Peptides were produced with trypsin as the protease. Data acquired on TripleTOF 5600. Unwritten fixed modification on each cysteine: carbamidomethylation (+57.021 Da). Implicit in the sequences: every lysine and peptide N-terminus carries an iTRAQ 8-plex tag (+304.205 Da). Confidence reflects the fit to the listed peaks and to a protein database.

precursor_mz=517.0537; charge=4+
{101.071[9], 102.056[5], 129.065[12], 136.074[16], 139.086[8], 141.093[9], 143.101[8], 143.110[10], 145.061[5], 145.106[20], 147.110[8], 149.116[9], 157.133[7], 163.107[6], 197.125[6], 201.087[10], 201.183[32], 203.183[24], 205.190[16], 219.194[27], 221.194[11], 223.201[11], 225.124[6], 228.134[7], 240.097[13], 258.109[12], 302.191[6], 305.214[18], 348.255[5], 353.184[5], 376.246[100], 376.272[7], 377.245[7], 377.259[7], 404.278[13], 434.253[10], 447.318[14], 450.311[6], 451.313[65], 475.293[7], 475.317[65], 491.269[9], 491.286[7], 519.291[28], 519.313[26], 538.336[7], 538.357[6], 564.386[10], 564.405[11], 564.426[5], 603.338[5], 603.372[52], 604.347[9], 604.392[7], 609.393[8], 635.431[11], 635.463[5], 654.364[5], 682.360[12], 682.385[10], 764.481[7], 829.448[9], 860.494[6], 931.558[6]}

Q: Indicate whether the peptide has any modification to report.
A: No.

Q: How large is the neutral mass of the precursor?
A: (m/z − 1.00728) × 4 = 2064.186 Da.

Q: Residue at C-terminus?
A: K, that is, lysine.

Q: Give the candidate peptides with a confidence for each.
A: AVQLSGAEQLEALK (confidence 99%)

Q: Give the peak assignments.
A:
376.25 b(1)
475.32 b(2)
451.31 y(1)
603.37 b(3)
305.21 tag ion
447.32 a(2)
240.10 internal GAE-H2O
258.11 internal GAE
635.43 y(3)
564.41 y(2)
101.07 imm. Q
764.48 y(4)
931.56 b(7)
860.49 b(6)
102.06 imm. E
348.26 a(1)

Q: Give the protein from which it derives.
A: COP9 signalosome complex subunit 4 (COPS4, A0ABI7Y5P5), residues 33 to 46.

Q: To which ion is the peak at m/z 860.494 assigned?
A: That's b(6) at m/z 860.494, in other words the first 6 residues (AVQLSG), charge 1+.

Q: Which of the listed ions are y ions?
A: y1, y2, y3 and y4.

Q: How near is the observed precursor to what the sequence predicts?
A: That is an error of -8.9 ppm, since the calculated m/z is 517.0583.